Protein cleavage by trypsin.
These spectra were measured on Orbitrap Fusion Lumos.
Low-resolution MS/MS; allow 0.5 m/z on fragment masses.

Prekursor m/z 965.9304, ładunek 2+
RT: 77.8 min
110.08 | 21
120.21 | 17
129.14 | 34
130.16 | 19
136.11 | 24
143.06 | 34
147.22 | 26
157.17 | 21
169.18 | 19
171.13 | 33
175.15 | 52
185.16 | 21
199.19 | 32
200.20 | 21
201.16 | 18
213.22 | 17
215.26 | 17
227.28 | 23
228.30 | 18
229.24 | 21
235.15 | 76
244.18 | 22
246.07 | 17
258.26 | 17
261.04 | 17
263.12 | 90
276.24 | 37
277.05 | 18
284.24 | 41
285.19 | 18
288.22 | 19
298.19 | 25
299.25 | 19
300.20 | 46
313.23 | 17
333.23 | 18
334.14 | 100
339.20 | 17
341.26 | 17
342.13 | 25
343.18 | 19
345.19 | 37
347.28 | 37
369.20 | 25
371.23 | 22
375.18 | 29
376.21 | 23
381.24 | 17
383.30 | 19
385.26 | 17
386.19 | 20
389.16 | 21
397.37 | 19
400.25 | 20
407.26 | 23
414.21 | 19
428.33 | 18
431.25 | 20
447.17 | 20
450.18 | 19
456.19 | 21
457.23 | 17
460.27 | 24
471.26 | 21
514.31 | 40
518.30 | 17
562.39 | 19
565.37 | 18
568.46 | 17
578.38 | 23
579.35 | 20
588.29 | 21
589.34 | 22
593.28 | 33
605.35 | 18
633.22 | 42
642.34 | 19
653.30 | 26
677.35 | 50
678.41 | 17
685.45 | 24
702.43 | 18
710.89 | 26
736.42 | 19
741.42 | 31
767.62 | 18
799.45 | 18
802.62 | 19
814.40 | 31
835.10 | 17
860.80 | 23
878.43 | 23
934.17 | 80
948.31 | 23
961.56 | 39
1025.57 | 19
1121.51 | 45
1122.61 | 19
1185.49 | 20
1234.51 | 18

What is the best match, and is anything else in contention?
DFALDALC(cam)FHYQQM(ox)R (0.99)

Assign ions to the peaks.
m/z 175.15: y1
m/z 450.18: y3
m/z 578.38: y4
m/z 741.42: y5
m/z 878.43: y6
m/z 1025.57: y7
m/z 1185.49: y8
m/z 593.28: y8²⁺
m/z 685.45: y10²⁺
m/z 799.45: y12²⁺
m/z 835.10: y13²⁺
m/z 263.12: b2
m/z 334.14: b3
m/z 447.17: b4
m/z 562.39: b5
m/z 633.22: b6
m/z 677.35: b11²⁺
m/z 235.15: a2
m/z 605.35: a6
m/z 110.08: immonium H
m/z 120.21: immonium F
m/z 136.11: immonium Y

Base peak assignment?
What appears at m/z 334.14 is b3, namely the first 3 residues (DFA), charge 1+.

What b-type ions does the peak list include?
b2, b3, b4, b5, b6 and b11.

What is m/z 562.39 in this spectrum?
The peak at m/z 562.39 is b5: the first 5 residues (DFALD), charge 1+.

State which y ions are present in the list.
y1, y3, y4, y5, y6, y7, y8, y10, y12 and y13.